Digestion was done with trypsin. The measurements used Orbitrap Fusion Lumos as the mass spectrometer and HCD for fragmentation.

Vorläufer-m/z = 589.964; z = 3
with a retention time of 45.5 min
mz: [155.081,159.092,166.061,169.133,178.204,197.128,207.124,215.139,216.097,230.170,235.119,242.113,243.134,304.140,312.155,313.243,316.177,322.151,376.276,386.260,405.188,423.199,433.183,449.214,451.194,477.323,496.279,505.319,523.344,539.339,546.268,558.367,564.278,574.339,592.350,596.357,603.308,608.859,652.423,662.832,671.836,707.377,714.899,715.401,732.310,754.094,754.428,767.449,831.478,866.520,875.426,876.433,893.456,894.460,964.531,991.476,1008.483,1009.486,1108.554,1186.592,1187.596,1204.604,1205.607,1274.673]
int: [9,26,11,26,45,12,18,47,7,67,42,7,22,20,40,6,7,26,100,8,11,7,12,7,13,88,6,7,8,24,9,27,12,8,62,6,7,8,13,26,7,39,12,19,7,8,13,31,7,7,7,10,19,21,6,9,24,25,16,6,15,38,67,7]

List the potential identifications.
  IESPHPVDWDDTK(+229.16) [99%]

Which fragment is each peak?
376.276 [y(1)]; 477.323 [y(2)]; 592.350 [y(3)]; 707.377 [y(4)]; 893.456 [y(5)]; 1008.483 [y(6)]; 1204.604 [y(8)]; 243.134 [b(2)]; 564.278 [b(5)]; 875.426 [b(8)]; 574.339 [y(3)-H2O]; 876.433 [y(5)-NH3]; 1186.592 [y(8)-H2O]; 312.155 [b(3)-H2O]; 546.268 [b(5)-H2O]; 215.139 [a(2)]; 169.133 [internal PV-CO]; 197.128 [internal PV]; 207.124 [internal PH-CO]; 235.119 [internal PH]; 304.140 [internal SPH-H2O]; 322.151 [internal SPH]; 449.214 [internal HPVD]; 451.194 [internal ESPH]; 159.092 [immonium W]; 230.170 [whole tag]; 894.460 [y(5) isotope]; 1009.486 [y(6) isotope]

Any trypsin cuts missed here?
Zero.

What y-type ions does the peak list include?
y1, y2, y3, y4, y5, y6 and y8.

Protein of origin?
ATP-dependent DNA/RNA helicase DHX36 (Dhx36, Q8VHK9), residues 954 to 966.

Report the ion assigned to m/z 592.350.
Assignment for m/z 592.350: y(3), i.e. the last 3 residues (DTK), charge 1+.